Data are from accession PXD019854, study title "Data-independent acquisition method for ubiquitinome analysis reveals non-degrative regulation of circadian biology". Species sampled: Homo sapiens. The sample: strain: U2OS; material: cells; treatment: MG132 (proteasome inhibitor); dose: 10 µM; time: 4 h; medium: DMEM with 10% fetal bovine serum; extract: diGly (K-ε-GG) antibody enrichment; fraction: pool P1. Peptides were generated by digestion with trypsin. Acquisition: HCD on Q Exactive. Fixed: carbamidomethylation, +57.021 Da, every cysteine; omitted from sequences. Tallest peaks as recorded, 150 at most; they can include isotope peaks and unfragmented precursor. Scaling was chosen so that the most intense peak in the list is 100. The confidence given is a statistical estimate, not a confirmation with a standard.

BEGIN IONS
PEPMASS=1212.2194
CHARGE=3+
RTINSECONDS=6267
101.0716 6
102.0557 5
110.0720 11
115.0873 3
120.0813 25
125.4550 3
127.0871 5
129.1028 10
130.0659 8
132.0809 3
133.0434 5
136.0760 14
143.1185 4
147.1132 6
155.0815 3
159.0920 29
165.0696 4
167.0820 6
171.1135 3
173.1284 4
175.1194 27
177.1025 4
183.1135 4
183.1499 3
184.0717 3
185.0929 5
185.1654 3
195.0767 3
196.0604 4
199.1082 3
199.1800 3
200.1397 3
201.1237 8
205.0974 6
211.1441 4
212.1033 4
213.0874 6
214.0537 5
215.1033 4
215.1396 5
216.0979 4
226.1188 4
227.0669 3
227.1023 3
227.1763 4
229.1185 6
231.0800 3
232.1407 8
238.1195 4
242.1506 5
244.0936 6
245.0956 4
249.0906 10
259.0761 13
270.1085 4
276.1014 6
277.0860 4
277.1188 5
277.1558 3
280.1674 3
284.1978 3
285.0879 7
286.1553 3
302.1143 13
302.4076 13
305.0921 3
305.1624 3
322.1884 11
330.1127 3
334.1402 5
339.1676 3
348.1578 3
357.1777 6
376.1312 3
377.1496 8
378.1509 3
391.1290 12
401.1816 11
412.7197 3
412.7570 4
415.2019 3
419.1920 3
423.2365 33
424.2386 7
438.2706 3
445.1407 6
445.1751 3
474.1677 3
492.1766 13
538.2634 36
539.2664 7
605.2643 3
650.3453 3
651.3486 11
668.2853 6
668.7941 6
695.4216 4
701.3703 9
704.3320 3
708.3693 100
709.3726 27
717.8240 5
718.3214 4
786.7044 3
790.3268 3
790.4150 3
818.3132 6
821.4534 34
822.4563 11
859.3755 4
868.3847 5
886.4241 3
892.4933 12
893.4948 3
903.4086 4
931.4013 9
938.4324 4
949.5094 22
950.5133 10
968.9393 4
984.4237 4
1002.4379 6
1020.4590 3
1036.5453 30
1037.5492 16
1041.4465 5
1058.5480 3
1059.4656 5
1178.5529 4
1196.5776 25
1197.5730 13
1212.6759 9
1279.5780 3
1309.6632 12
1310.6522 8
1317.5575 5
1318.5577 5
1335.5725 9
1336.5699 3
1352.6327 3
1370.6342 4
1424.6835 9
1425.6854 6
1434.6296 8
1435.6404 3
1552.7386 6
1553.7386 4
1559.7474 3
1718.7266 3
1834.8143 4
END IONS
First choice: EM(+15.99)ADAFHLAGFEVWDVTM(+15.99)QDLCSGAIGLDTFR
Match confidence: high
Molecular formula: C159H236N40O52S3; Calculated monoisotopic mass: 3633.6214 Da; Mass error: +4.1 ppm; Bonds covered: 23 of 31; Protein: Phosphoribosylformylglycinamidine synthase (PFAS, O15067); Order not fixed by the main ion series: E1-M2, A3-H7, F11-E12, W14-D15, T17-M18
Peak assignments: 708.3693 y6, 538.2634 y4, 821.4534 y7, 423.2365 y3, 1036.5453 y10, 159.0920 immonium W, 175.1194 y1, 709.3726 y6 iso1, 120.0813 immonium F, 1196.5776 y11, 949.5094 y9, 1037.5492 y10 iso1, 1197.5730 y11 iso1, 302.1143 internal WD, 492.1766 internal TM(+15.99)QD, 259.0761 b2-H2O, 391.1290 internal M(+15.99)QD, 1309.6632 y12, 892.4933 y8, 110.0720 immonium H, 651.3486 y5, 322.1884 y2, 401.1816 internal VWD, 822.4563 y7 iso1, 950.5133 y9 iso1, 249.0906 a2, 931.4013 b8, 1335.5725 b12, 1424.6835 y13, 377.1496 internal TM(+15.99)Q, 201.1237 internal VT, 1434.6296 b13, 539.2664 y4 iso1, 424.2386 y3 iso1, 818.3132 b7, 357.1777 internal QDL, 668.2853 b12(2+), 1002.4379 b9, 213.0874 b2-CH4SO, 445.1407 b4-H2O, 1552.7386 y14, 101.0716 immonium Q, 1425.6854 y13 iso1, 276.1014 internal M(+15.99)Q, 244.0936 internal QD, 205.0974 internal GF, 229.1185 internal EV, 1317.5575 b12-H2O, 1318.5577 b12-H2O iso1, 277.1188 internal FE, 1041.4465 b10-H2O, 102.0557 a1, 868.3847 b15(2+), 717.8240 b13(2+), 334.1402 internal DAF, 242.1506 internal LAG, 133.0434 immonium C(cam), 1059.4656 b10, 173.1284 internal VT-CO, 718.3214 b13(2+) iso1, 1834.8143 b16, 859.3755 b15-H2O(2+), 903.4086 a8, 183.1135 internal VT-H2O, 215.1033 internal DV, 984.4237 b9-H2O, 1553.7386 y14 iso1, 277.0860 b2, 1370.6342 b13-CH4SO, 143.1185 internal IG-CO, 216.0979 internal SGA, 177.1025 internal GF-CO, 305.0921 internal CSG, 893.4948 y8 iso1, 1336.5699 b12 iso1, 1435.6404 b13 iso1, 790.3268 a7, 286.1553 internal VW, 1352.6327 y24(2+), 704.3320 y13-NH3(2+), 415.2019 internal EVW, 348.1578 internal VTM(+15.99), 330.1127 b3-H2O, 376.1312 internal CSGA, 171.1135 internal IG, 378.1509 internal TM(+15.99)Q iso1, 284.1978 internal IGL, 305.1624 y2-NH3